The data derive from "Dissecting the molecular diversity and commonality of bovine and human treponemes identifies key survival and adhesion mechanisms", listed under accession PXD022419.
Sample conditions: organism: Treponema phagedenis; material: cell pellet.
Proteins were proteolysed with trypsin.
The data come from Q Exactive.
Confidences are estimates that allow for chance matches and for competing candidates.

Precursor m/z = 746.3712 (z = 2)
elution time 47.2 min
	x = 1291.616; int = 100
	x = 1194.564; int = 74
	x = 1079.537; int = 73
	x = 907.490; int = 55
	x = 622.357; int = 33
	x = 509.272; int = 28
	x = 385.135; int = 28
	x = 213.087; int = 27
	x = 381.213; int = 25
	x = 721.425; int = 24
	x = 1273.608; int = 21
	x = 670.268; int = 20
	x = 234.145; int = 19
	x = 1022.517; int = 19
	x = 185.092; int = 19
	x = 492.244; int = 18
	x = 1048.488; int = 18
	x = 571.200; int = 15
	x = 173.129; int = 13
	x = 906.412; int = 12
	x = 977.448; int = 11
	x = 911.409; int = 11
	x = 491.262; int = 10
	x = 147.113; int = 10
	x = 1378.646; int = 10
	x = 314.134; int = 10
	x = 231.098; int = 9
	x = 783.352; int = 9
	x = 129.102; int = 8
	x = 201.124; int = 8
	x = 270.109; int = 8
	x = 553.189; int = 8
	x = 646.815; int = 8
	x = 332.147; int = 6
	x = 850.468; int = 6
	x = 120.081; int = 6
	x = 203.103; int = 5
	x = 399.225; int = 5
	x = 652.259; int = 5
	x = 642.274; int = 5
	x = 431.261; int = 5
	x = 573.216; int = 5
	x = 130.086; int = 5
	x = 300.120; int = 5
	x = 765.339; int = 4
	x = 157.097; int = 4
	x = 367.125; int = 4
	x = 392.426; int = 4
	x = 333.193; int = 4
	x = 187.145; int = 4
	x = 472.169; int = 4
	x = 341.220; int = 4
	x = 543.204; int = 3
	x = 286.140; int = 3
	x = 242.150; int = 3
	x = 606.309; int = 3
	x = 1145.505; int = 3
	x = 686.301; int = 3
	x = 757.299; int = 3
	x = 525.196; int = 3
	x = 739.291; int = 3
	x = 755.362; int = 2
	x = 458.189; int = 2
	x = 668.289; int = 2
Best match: ISPDGDGEVIQFSK (very high, 99%)
PTMs: none
Elemental formula: C65H102N16O24
Share of listed intensity explained: 78%
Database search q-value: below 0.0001
Source protein: Hexokinase (FUT82_04650, A0A0B7GQK8)
What each peak is: immonium F = 120.081 | y1-H2O = 129.102 | y1-NH3 = 130.086 | y1 = 147.113 | int SP-CO = 157.097 | a2 = 173.129 | int SP = 185.092 | b2 = 201.124 | int PD = 213.087 | y2 = 234.145 | int IQ = 242.150 | int PDG = 270.109 | int GEV = 286.140 | int SPD = 300.120 | int VIQ = 341.220 | y3 = 381.213 | int PDGD = 385.135 | int GEVI = 399.225 | y4-H2O = 491.262 | y4-NH3 = 492.244 | y4 = 509.272 | int PDGDGE = 571.200 | y5 = 622.357 | b7 = 642.274 | y6 = 721.425 | y7 = 850.468 | y8 = 907.490 | y9 = 1022.517 | y10 = 1079.537 | y11 = 1194.564 | y12-H2O = 1273.608 | y12 = 1291.616 | y13 = 1378.646
Probable co-eluting peptide: TETIAAGNEMAAWK, charge 2, m/z 746.86; its peaks: b2 = 231.098 | b3 = 332.147 | y2 = 333.193 | y5 = 606.309 | y8 = 906.412 | y9 = 977.448 | y10 = 1048.488